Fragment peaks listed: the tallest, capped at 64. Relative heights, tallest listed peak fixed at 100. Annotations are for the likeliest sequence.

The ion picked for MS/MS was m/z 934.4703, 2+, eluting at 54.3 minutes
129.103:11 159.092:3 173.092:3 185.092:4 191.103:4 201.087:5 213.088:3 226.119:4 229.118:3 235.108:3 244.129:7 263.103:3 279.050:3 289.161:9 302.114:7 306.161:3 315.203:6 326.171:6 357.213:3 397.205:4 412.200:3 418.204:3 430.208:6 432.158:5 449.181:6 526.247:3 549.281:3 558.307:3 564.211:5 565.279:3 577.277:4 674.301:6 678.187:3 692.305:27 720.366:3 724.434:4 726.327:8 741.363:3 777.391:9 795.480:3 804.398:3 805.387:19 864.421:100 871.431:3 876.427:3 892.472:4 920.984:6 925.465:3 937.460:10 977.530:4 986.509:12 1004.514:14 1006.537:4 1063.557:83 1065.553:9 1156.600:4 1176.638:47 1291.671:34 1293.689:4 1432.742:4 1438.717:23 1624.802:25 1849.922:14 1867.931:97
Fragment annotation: 159.092 immonium W | 226.119 b2-H2O | 229.118 int(DI) | 235.108 int(FD-CO) | 244.129 b2 | 263.103 int(FD) | 289.161 y2 | 302.114 int(DW) | 357.213 int(DIK) | 412.200 b3-H2O | 418.204 y3 | 430.208 b3 | 449.181 int(DWF) | 549.281 a4 | 564.211 int(DWFD) | 565.279 y4 | 577.277 b4 | 674.301 b5-H2O | 692.305 b5 | 777.391 a6 | 804.398 y13-NH3++ | 805.387 b6 | 864.421 y7 | 925.465 p-H2O++ | 986.509 b8-H2O | 1004.514 b8 | 1063.557 y9 | 1176.638 y10 | 1291.671 y11 | 1432.742 b12-H2O | 1438.717 y12 | 1624.802 y13 | 1867.931 p
Candidate: KDWFDIKAPTTFENR
Assignment confidence: confident, 99%
Mods: none | Molecular formula: C86H126N22O25 | Monoisotopic mass: 1866.9264 Da | Precursor mass error: -0.2 ppm | Intensity explained: 80% | Backbone bonds with an ion: 9 of 14 | Measured neutral mass: 1866.926 Da | Stretches of unproven order: K1-D2, K7-A8, P9-T11, N14-R15

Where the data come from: Sample from Candida albicans. The study develops mass spectrometry and bioinformatics pipelines to detect low-level amino acid misincorporation across the Candida albicans proteome. It compares a wild-type strain with an engineered strain that misincorporates leucine at high levels at CUG codons. Each lysate was split into 8 gel fractions, and the fractions were reinjected using exclusion lists. Experimental condition: strain: T0; genotype: wild type; material: cells; medium: YPD; time: exponential phase (OD 1.0-1.5). Proteolytic enzyme: trypsin. Spectrometer: Q Exactive.